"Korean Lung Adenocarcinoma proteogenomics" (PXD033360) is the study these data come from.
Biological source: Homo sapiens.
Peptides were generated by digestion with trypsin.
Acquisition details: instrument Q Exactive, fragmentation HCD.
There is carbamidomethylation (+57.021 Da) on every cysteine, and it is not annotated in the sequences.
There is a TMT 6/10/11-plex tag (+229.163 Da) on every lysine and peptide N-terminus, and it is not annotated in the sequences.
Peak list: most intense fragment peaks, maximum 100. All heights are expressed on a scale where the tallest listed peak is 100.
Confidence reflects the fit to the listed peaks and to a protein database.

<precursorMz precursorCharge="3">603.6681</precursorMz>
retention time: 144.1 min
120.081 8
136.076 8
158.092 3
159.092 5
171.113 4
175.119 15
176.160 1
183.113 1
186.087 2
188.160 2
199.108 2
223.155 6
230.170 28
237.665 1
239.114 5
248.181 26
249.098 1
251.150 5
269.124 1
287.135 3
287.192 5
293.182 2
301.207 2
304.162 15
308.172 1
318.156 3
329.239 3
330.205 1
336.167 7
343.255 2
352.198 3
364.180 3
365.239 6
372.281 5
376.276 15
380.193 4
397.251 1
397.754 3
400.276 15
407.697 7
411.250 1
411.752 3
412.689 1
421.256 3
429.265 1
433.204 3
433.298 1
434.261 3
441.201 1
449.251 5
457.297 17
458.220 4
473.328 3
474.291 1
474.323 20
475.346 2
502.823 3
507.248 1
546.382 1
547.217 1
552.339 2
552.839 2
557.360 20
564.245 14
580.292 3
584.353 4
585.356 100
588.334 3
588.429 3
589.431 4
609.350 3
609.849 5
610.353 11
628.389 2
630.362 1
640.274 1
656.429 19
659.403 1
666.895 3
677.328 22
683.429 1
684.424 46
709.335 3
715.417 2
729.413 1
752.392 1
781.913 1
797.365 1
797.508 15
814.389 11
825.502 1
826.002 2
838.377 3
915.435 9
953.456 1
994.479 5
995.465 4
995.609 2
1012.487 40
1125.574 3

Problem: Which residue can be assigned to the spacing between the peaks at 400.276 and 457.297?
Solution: The interval measures 57.021 and matches glycine (G), residue mass 57.021.

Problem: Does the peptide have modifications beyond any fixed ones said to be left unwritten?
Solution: No, nothing to report.

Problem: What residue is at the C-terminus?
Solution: Arginine [R].

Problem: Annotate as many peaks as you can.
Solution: 158.092 y(1)-NH3, 171.113 IG internal, 175.119 y(1), 186.087 GQ internal, 199.108 PT internal, 223.155 HL-CO internal, 230.170 intact tag, 239.114 TH internal, 251.150 HL internal, 287.135 y(2)-NH3, 287.192 b(1), 304.162 y(2), 318.156 PTH-H2O internal, 336.167 PTH internal, 352.198 THL internal, 372.281 a(2), 400.276 b(2), 407.697 y(6)^2+, 433.204 y(3), 449.251 LPTH internal, 457.297 b(3), 458.220 y(7)^2+, 547.217 y(4)-NH3, 557.360 a(4), 564.245 y(4), 580.292 PTHLM internal, 585.356 b(4), 656.429 a(5), 677.328 y(5), 684.424 b(5), 709.335 PTHLME internal, 797.365 y(6)-NH3, 797.508 b(6), 814.389 y(6), 915.435 y(7), 994.479 y(8)-H2O, 995.465 y(8)-NH3, 995.609 b(8), 1012.487 y(8), 1125.574 y(9)

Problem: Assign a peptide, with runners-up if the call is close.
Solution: GIGQVLPTHLMEER [almost certain]

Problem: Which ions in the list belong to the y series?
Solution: y1, y2, y3, y4, y5, y6, y7, y8 and y9.

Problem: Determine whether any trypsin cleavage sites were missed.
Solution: Missed cleavages: none.

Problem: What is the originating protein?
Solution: Focal adhesion kinase 1 (PTK2, Q05397), residues 798 to 811.